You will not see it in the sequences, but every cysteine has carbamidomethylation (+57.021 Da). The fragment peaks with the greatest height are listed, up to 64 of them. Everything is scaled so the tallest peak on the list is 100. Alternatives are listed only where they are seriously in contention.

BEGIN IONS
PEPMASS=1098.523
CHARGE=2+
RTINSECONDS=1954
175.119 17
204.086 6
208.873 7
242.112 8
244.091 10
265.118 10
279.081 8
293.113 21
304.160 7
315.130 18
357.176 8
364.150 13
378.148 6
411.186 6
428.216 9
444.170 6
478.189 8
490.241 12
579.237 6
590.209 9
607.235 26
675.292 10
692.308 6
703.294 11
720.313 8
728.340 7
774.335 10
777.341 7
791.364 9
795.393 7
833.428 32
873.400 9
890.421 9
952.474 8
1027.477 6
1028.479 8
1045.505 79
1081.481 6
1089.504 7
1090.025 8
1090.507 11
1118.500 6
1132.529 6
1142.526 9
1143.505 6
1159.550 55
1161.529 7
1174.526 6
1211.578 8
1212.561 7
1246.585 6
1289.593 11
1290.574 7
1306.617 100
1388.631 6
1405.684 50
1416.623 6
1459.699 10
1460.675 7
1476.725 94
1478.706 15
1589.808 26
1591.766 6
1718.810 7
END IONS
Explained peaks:
175.12,y1
304.16,y2
490.24,y3
833.43,y6
1045.51,y8
1159.55,y9
1306.62,y10
1405.68,y11
1476.73,y12
1589.81,y13
952.47,y16²⁺
293.11,b2
364.15,b3
478.19,b4
607.24,b5
720.31,b6
791.36,b7
890.42,b8
1028.48,y8-NH3
1142.53,y9-NH3
1289.59,y10-NH3
1459.70,y12-NH3
590.21,b5-NH3
703.29,b6-NH3
774.34,b7-NH3
873.40,b8-NH3
265.12,a2
579.24,a5
244.09,int. NE
315.13,int. EAN
357.18,int. NEI
428.22,int. ANEI
444.17,int. EANE
Ranking:
- YEANEIAVFNPDTNKWER 0.99
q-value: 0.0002
Precursor neutral mass: 2195.031 Da
Order not fixed by the main ion series: Y1-E2, P11-D12, T13-K15

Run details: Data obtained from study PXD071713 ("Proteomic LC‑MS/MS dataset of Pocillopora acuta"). Sample from Pocillopora acuta. The sample: material: whole larvae (pool of 10); time: stage 4 settler. Enzyme: trypsin. Measured on Q Exactive HF (HCD).